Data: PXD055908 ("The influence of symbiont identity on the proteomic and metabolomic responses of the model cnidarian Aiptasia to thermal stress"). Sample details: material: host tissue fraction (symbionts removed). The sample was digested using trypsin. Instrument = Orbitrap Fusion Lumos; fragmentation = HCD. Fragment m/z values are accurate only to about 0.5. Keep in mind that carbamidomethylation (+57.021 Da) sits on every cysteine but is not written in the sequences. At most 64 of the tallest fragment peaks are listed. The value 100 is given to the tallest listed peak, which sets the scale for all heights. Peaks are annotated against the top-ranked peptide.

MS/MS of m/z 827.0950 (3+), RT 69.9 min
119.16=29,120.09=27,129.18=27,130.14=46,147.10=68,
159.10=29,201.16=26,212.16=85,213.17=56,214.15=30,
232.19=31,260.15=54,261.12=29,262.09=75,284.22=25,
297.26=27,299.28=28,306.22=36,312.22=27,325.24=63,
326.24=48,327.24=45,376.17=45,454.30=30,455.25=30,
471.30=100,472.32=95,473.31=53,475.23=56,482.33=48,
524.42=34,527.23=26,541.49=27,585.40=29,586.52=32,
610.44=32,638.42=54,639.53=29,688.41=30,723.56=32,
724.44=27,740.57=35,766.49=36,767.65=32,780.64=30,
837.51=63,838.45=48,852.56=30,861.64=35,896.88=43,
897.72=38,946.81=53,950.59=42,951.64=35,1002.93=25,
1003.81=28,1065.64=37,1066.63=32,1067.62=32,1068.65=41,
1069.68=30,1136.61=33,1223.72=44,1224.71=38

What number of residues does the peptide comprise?
It contains 23 residues.

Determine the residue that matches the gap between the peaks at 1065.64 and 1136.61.
With a residue mass of 71.04, alanine (A) matches the gap of 70.97.

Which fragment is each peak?
y2 +GR = 232.19; y4 +HL = 482.33; y6 +GV = 638.42; y7 +Q = 766.49; y8 +A = 837.51; y9 +I = 950.59; y10 +D = 1065.64; y11 +A = 1136.61; y12 +S = 1223.72; y14(2+) +QQ = 740.57; y16(2+) +LE = 861.64; y17(2+) +A = 896.88; y18(2+) +V = 946.81; y19(2+) +L = 1002.93; b2 +TC = 262.09; b3 +N = 376.17; b4 +V = 475.23; y16-H2O(2+) = 852.56; y6 isotope = 639.53; y10 isotope = 1066.63; y12 isotope = 1224.71

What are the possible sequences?
TCNVLVALEQQSADIAQGVHLGR
Reliability: confident

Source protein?
S-adenosylmethionine synthase (A0A913XDA1), residues 119 to 141 (not unique: other genes encoding it, 1).

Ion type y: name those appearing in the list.
y2, y4, y6, y7, y8, y9, y10, y11, y12, y14, y16, y17, y18 and y19.

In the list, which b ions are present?
b2, b3 and b4.